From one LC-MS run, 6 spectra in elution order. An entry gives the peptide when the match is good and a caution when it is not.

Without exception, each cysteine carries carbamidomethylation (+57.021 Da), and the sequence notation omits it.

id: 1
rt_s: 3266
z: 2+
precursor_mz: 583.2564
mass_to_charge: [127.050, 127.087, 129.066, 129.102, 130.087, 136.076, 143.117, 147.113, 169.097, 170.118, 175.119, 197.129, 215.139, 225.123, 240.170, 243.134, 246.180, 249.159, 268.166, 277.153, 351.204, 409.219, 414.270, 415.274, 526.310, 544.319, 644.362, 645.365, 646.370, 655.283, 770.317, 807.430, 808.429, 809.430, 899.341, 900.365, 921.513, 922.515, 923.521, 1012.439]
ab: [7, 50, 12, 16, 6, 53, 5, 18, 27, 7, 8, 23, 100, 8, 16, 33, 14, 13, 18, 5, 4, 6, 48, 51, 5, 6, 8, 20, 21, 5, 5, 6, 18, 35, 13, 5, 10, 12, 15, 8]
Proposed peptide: not identified

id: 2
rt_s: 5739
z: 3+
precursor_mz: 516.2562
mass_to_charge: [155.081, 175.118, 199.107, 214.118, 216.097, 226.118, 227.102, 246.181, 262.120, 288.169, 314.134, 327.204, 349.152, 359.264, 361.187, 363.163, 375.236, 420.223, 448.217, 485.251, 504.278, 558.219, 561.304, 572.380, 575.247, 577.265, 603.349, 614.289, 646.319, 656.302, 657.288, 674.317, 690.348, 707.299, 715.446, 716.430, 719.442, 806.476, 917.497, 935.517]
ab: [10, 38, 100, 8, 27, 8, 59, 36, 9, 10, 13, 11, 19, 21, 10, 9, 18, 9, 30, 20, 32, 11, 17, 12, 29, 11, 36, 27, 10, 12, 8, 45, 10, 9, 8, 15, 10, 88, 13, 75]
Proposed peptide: unknown

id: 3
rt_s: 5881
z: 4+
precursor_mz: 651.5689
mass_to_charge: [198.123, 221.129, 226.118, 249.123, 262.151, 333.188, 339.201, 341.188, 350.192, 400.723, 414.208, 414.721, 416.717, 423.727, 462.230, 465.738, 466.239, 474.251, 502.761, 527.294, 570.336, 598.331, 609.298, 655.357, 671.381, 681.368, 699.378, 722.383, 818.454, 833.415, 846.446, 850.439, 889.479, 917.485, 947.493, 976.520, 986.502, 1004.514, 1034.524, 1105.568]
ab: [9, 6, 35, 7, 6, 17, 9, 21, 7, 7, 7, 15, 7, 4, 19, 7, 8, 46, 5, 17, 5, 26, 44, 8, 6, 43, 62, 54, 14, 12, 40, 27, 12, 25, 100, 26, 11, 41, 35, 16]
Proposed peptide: LAQDVHAPPLEEEMGPAEARDATR
Match probability: 40%
Could also be: another sequence or form, 60%
Interpreted peaks: b8²⁺ = 416.717 | y4 = 462.230 | y9 = 986.502
Probably mixed in: RGEALATFASPQLFEASR, charge 3, m/z 651.01; its peaks: y2 = 262.151 | y3 = 333.188 | b4 = 414.208 | b5 = 527.294 | b6 = 598.331 | y5 = 609.298 | b7 = 699.378 | y6 = 722.383 | b8 = 846.446 | y7 = 850.439 | b9 = 917.485 | y8 = 947.493 | b10 = 1004.514 | y9 = 1034.524 | y10 = 1105.568

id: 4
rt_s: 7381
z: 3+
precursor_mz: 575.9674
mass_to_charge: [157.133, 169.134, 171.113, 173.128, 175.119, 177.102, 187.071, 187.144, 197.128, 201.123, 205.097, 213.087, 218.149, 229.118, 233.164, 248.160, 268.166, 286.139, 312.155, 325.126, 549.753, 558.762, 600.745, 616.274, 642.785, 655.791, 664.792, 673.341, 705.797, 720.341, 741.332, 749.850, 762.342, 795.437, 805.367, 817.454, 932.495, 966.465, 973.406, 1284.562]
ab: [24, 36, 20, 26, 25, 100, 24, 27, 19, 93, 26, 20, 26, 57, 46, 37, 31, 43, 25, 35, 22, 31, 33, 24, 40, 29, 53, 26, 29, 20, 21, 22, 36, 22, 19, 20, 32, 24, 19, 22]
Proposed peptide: GFFLDTLDSYHLVAK
Match probability: 65%
Could also be: another sequence or form, 35%
Interpreted peaks: a2 = 177.102 | y2-NH3 = 201.123 | b2 = 205.097 | y2 = 218.149 | y7 = 817.454 | y8 = 932.495

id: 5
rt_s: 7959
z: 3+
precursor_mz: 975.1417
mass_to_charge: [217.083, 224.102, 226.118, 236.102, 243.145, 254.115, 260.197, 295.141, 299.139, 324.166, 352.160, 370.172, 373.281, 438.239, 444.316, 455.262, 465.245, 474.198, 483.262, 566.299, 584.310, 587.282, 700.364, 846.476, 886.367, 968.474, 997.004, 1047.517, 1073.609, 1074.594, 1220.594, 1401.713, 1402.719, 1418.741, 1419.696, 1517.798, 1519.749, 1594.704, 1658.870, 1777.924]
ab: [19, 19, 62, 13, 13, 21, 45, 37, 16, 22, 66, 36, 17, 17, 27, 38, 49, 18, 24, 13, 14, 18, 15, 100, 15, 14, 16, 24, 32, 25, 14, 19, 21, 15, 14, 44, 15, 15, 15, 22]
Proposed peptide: none found

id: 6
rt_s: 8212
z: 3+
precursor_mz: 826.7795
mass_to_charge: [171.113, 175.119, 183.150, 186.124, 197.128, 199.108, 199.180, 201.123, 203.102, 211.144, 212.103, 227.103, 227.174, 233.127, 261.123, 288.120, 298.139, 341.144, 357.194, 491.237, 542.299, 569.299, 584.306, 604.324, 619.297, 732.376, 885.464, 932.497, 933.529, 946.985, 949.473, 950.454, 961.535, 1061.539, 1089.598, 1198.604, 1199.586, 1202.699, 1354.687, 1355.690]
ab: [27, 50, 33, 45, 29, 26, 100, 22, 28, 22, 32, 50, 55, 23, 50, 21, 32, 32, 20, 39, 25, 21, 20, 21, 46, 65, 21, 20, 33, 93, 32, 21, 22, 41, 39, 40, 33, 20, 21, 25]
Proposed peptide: LIYPVPEAAGLGVHLTLDMGGQAR
Match probability: 90%
Interpreted peaks: y1 = 175.119 | a2 = 199.180 | b2 = 227.174 | internal PEA = 298.139 | y6 = 619.297 | y19²⁺ = 946.985 | y10 = 1061.539 | y11 = 1198.604 | y13 = 1354.687 | y13 13C = 1355.690
Probably mixed in: VWAFLGDGETDEPESLGAIGMAGR, charge 3, m/z 826.73; its peaks: b3 = 357.194 | y5 = 491.237 | y6 = 604.324 | y8 = 732.376 | y10 = 932.497

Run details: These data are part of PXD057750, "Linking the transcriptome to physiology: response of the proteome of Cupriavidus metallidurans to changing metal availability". This one is from Cupriavidus metallidurans CH34. The sample: medium: Tris-buffered mineral salt medium with sodium gluconate. The enzyme used for digestion was trypsin. Which instrument and fragmentation? Orbitrap Exploris 480 and HCD.